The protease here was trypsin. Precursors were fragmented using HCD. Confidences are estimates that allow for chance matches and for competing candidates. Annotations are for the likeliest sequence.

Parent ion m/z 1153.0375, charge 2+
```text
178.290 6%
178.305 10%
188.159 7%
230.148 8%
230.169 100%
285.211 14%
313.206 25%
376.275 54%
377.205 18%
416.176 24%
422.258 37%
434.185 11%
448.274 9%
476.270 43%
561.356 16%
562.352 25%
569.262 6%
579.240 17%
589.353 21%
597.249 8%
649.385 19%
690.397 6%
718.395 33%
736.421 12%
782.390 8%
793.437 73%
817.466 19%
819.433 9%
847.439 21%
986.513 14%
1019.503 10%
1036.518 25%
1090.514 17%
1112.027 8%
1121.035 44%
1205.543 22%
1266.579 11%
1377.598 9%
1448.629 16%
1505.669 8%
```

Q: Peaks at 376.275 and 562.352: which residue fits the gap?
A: Peak-to-peak difference 186.077; matches tryptophan (W), residue mass 186.079.

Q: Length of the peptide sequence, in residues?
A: Its length is 15 residues.

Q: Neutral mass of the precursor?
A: First m/z − 1.00728, then × 2: 2304.060 Da.

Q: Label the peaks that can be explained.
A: y1+ 376.275, y2+ 562.352, y3+ 649.385, y4+ 736.421, y5+ 793.437, y7+ 1036.518, y9+ 1266.579, b1+ 377.205, b4+ 782.390, y7-NH3+ 1019.503, y10-NH3+ 1377.598, y11-H2O+ 1505.669, b2-CH4SO+ 476.270, b3-CH4SO+ 589.353, b4-CH4SO+ 718.395, b5-CH4SO+ 847.439, b8-CH4SO+ 1205.543, b10-CH4SO+ 1448.629, precursor-CH4SO++ 1121.035, tag ion 230.169

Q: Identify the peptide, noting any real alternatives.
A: (tmt)-M(ox)YIEEQDDQDGSSWK(tmt) (prob. 0.99)

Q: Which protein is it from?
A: Remodeling and spacing factor 1 (RSF1, Q96T23, Homo sapiens), residues 175 to 189; it is shared, with other genes numbering 1.

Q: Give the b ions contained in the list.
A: b1 and b4.

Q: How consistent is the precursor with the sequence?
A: A theoretical m/z of 1153.0384 puts the error at -0.8 ppm.

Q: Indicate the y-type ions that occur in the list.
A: y1, y2, y3, y4, y5, y7 and y9.